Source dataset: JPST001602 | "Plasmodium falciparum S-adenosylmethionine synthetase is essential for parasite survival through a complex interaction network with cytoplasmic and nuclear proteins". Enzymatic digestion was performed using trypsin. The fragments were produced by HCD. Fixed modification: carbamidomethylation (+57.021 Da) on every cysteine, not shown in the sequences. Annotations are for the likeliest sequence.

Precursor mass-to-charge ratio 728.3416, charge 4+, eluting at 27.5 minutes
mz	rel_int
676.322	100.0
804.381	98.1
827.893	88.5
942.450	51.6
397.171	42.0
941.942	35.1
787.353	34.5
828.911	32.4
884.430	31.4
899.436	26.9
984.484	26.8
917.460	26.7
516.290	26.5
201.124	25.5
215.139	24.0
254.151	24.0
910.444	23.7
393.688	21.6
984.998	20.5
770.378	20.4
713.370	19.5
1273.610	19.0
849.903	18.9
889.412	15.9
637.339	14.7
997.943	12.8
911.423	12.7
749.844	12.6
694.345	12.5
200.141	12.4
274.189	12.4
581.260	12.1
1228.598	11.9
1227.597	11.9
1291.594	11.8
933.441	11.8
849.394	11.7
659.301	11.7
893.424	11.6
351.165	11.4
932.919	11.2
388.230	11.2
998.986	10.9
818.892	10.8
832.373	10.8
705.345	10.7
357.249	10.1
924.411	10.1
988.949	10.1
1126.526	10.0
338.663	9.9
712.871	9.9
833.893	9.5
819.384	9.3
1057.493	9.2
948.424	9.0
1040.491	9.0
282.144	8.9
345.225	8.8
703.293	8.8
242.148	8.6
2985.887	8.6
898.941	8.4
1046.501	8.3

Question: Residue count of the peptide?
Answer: 24 residues long.

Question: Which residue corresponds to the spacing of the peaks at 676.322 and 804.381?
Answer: Taking the difference yields 128.059, in agreement with glutamine (Q), residue mass 128.059.

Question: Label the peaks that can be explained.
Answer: 274.189 -> y2 +VR, 388.230 -> y3 +N, 516.290 -> y4 +Q, 676.322 -> y5 +C, 338.663 -> y5(2+), 804.381 -> y6 +Q, 917.460 -> y7 +I, 1046.501 -> y8 +E, 581.260 -> b5, 694.345 -> b6 +I, 910.444 -> b8 +TD, 1057.493 -> b9 +F, 1291.594 -> b11 +SF, 832.373 -> b14(2+) +KED, 889.412 -> b15(2+) +N, 932.919 -> b16(2+) +S, 659.301 -> y5-17, 787.353 -> y6-17, 1126.526 -> b10-18, 1273.610 -> b11-18, 924.411 -> b16-17(2+), 988.949 -> b17-17(2+), 215.139 -> a2, 201.124 -> LS internal, 242.148 -> IQ internal

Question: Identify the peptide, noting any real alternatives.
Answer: ELSHNITDFSFKEDNSEIQCQNVR
How sure: very strong

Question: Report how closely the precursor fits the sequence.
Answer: The computed m/z is 728.3385; the error is therefore +4.2 ppm.

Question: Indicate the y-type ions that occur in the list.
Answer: y2, y3, y4, y5, y6, y7 and y8.

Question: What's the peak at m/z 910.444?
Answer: You are looking at b8 at m/z 910.444, which corresponds to the first 8 residues (ELSHNITD), charge 1+.